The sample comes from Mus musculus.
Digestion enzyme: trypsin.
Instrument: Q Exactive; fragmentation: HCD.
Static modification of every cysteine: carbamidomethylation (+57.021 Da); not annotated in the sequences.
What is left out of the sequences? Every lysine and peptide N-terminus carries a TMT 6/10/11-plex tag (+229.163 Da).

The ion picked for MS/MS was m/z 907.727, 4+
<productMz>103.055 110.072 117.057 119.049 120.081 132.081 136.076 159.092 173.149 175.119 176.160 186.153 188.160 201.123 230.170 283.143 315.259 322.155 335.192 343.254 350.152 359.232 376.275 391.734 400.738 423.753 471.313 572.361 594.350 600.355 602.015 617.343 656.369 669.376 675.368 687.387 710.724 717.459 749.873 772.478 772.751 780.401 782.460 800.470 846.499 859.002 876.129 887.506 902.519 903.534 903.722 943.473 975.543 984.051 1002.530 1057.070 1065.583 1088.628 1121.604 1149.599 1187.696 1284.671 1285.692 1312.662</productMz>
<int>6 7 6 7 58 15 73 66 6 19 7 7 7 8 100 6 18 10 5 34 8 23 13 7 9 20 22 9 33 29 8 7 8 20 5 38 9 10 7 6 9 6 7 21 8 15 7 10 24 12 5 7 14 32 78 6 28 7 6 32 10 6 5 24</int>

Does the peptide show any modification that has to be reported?
No, there is none to report.

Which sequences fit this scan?
LQESISDFYWYYSGKDVIEEQGKR
Probability correct: 0.99

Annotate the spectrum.
imm. F (120.081), imm. Y (136.076), imm. W (159.092), y1 (175.119), internal SI (201.123), intact tag (230.170), a1 (315.259), internal YW-CO (322.155), b1 (343.254), internal YW (350.152), y4 2+ (359.232), y5 2+ (423.753), b2 (471.313), a3 (572.361), y8 2+ (594.350), b3 (600.355), y12 3+ (602.015), internal SGKD (617.343), y13 3+ (656.369), b4-H2O (669.376), b4 (687.387), y14 3+ (710.724), y4 (717.459), a5 (772.478), y15 3+ (772.751), b5-H2O (782.460), b5 (800.470), y5 (846.499), y11 2+ (859.002), y17 3+ (876.129), b6 (887.506), y12 2+ (902.519), y19 3+ (943.473), y6 (975.543), y13 2+ (984.051), b7 (1002.530), y14-NH3 2+ (1057.070), y14 2+ (1065.583), y7 (1088.628), a8 (1121.604), b8 (1149.599), y8 (1187.696), a9 (1284.671), y9-NH3 (1285.692), b9 (1312.662)

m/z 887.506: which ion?
The peak at m/z 887.506 is assigned to b6, which represents the first 6 residues (LQESIS), charge 1+.